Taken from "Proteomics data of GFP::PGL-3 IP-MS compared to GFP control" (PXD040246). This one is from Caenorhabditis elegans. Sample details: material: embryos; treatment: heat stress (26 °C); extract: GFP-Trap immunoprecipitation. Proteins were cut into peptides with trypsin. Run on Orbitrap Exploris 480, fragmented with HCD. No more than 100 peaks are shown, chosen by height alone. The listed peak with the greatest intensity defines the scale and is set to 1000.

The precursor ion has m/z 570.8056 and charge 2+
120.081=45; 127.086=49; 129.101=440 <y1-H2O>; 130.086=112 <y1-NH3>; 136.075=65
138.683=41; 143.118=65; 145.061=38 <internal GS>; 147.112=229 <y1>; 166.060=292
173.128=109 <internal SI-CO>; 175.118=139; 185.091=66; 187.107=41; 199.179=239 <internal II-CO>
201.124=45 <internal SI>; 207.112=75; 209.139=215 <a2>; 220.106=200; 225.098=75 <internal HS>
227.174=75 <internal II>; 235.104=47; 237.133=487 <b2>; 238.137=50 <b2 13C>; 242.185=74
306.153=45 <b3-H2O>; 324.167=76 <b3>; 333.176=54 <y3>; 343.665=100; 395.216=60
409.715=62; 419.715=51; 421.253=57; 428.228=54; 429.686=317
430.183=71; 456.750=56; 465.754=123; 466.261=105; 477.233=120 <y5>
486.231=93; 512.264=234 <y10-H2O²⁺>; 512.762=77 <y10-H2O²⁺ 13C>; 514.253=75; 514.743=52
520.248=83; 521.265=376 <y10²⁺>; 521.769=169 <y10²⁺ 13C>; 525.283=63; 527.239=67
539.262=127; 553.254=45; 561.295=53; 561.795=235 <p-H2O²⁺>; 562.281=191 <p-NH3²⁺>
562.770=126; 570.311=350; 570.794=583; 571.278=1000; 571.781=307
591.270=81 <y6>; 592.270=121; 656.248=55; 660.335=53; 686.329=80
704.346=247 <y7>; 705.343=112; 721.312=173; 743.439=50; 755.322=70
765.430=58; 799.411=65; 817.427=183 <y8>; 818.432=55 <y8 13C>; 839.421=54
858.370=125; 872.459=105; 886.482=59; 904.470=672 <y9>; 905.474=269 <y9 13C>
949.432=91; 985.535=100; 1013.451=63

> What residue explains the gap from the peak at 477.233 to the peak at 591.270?
The gap is 114.037, which matches asparagine (N), residue mass 114.043.

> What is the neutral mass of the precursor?
It comes to 1139.597 Da, via (m/z − 1.00728) × 2.

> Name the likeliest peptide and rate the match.
* VHSIINGSGEK [very high, 99%]

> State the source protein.
TRansport of membrane to Cell Surface (trcs-2, Q22047), residues 442 to 452.